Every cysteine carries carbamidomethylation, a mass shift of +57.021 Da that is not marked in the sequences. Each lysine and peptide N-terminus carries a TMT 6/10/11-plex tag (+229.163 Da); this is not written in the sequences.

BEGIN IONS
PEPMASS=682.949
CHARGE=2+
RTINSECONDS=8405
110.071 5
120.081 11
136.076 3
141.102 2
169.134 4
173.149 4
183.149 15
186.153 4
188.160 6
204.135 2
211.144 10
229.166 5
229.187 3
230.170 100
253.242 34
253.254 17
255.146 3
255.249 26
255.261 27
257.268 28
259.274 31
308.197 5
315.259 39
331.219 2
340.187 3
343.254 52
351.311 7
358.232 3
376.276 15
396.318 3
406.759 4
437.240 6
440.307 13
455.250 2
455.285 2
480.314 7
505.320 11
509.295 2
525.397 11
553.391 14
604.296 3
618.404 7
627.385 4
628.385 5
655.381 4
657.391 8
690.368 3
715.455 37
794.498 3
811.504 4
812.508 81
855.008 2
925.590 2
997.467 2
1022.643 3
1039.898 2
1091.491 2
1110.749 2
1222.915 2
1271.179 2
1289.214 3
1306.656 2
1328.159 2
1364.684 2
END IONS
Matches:
1) LPIPPLEK	0.99
Bond coverage: 7 of 7 | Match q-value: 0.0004 | Species: Mytilus galloprovincialis | Measured neutral mass: 1363.883 Da
Peak identities: 376.276 -> y1 +K, 505.320 -> y2 +E, 618.404 -> y3 +L, 715.455 -> y4 +P, 358.232 -> y4++, 812.508 -> y5 +P, 406.759 -> y5++, 925.590 -> y6 +I, 1022.643 -> y7 +P, 343.254 -> b1 +L, 440.307 -> b2 +P, 553.391 -> b3 +I, 794.498 -> y5-H2O, 315.259 -> a1, 525.397 -> a3, 183.149 -> int PI-CO, 211.144 -> int PI, 308.197 -> int PIP, 340.187 -> int PLE, 437.240 -> int PPLE, 230.170 -> cleaved tag

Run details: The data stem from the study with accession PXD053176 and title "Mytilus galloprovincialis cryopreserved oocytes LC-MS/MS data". Taxonomy: Mytilus galloprovincialis. Experimental condition: material: oocytes; multiplexed conditions: seawater control, DMSO 1.5 M, ethylene glycol 1.5 M, each cryoprotectant with flash freezing or monitored slow freezing; fraction: 6. The proteins had been digested by trypsin. Instrument | LTQ Orbitrap Elite.